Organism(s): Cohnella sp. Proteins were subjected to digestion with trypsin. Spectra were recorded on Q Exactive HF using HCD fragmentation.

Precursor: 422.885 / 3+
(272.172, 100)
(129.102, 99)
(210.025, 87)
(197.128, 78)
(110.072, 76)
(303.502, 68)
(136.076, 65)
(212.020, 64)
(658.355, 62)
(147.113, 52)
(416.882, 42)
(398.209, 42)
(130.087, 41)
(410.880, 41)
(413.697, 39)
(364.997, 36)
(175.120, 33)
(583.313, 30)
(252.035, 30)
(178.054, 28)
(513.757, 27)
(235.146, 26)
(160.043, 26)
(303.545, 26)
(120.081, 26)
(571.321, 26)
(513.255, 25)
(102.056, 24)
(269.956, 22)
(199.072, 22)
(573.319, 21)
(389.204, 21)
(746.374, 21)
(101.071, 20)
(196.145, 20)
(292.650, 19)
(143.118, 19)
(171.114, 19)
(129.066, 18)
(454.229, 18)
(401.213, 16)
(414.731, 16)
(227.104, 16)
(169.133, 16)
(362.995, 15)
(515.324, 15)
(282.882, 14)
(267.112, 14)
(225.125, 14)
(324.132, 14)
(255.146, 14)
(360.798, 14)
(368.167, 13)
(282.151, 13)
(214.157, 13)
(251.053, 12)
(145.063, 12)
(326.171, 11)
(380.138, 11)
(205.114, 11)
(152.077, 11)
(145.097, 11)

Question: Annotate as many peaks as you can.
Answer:
175.120: y1 +R
272.172: y2 +P
401.213: y3 +E
571.321: y5 +GI
658.355: y6 +S
398.209: y7^2 +H
513.255: y9^2 +TE
255.146: y2-NH3
389.204: y7-H2O^2
225.125: b2-NH3
326.171: b3-NH3
454.229: b4-H2O
101.071: a1
214.157: a2
416.882: prec-H2O^3
102.056: imm. E
110.072: imm. H
513.757: y9^2+i

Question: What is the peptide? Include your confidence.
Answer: {"QITEHSGIEPR": "99%"}

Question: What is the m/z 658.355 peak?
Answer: The peak at m/z 658.355 belongs to y6, i.e. the last 6 residues (SGIEPR), charge 1+.